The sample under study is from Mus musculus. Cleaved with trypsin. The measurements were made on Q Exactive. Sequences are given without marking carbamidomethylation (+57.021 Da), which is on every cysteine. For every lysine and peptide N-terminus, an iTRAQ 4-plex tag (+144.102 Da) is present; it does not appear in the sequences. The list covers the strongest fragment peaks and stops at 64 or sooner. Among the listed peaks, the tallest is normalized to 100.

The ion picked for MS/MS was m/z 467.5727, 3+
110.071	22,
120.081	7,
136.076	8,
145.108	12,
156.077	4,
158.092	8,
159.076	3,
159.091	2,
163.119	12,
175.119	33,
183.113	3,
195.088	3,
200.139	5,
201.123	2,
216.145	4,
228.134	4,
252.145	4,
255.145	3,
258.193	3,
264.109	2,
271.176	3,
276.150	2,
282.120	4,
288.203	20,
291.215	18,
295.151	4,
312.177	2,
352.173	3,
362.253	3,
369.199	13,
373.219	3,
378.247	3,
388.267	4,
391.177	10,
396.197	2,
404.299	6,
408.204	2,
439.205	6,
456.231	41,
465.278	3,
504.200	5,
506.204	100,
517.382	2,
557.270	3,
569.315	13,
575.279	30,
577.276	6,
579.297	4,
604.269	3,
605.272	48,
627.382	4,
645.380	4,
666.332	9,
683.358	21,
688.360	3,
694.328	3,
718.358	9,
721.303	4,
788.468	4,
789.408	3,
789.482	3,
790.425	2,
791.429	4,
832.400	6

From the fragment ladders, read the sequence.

Taking the precursor at m/z 467.5727 with its charge of 3+, we get a neutral mass of 1399.696 Da.

Here is the y series, read from the C-terminus and starting from water plus a proton (19.018):
y1 175.119: +156.101 = R
y2 312.177: +137.058 = H
y3 369.199: +57.022 = G
y4 456.231: +87.032 = S
y5 569.315: +113.084 = L/I
y6 683.358: +114.043 = N
What remains between the final y ion and the whole peptide (MH+)? 717.35 = an unassigned stretch

b ions read from the N-terminal end; the starting point is a proton (1.007):
b1 276.150: +275.143 = M with the terminal +144.10
b2 391.177: +115.027 = D
b3 506.204: +115.027 = D
b4 605.272: +99.068 = V
b5 718.358: +113.086 = L/I
b6 832.400: +114.042 = N

The peptide matched here is MDDVINISGHR; its mass is calculated as 1399.700 Da. Telling L from I takes more than these masses.

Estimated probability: 99%
Fragment matches:
- y1, 175.12
- y2, 312.18
- y3, 369.20
- y4, 456.23
- y5, 569.32
- y6, 683.36
- b1, 276.15
- b2, 391.18
- b3, 506.20
- b4, 605.27
- b5, 718.36
- b6, 832.40
- y1-NH3, 158.09
- y2-NH3, 295.15
- y3-NH3, 352.17
- y4-NH3, 439.21
- y6-NH3, 666.33
- a4, 577.28
- internal-IS-H2O, 183.11
- internal-GH, 195.09
- internal-IN-CO, 200.14
- internal-IS, 201.12
- internal-IN, 228.13
- internal-SGH-H2O, 264.11
- internal-SGH, 282.12
- immonium H, 110.07
- intact tag, 145.11